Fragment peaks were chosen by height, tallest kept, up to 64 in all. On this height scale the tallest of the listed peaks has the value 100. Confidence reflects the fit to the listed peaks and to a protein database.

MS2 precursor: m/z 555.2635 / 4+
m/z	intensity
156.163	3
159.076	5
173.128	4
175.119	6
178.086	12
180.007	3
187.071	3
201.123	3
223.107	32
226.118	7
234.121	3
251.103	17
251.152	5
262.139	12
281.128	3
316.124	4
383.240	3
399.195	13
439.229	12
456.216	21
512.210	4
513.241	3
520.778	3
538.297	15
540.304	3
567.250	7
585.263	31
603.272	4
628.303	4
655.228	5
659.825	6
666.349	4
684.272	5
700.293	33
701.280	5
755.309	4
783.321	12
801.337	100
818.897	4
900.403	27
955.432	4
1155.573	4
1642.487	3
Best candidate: YSGGNKGDKGPGSLVTDEGHDK (90%)
Elemental formula: C92H144N28O36 | Calculated mass: 2217.0298 Da | Error: -2.2 ppm | Bond coverage: 9 of 21 | Source protein: Catalase-peroxidase (katG, A0A2J8CR15) | Location: 200-221 | Measured neutral mass: 2217.025 Da | Stretches of unproven order: Y1-S2, G3-S13, D21-K22
Peak labels: 159.076 int. EG-CO, 173.128 int. SL-CO, 187.071 int. EG, 201.123 int. SL, 223.107 a2, 251.103 b2, 262.139 y2, 316.124 int. SGGN, 399.195 y3, 456.216 y4, 567.250 y5-H2O, 585.263 y5, 603.272 b13++, 659.825 b14++, 700.293 y6, 783.321 y7-H2O, 801.337 y7, 900.403 y8

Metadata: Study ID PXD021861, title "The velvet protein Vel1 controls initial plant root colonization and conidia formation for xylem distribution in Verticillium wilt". The sample under study is from Verticillium dahliae JR2. The sample: strain: JR2; material: mycelium; medium: potato dextrose medium; time: 72 h growth; extract: GFP-Trap affinity pull-down. Enzyme: trypsin. Instrument of acquisition: Q Exactive HF. Note that fragments of known charge are reported as if singly charged.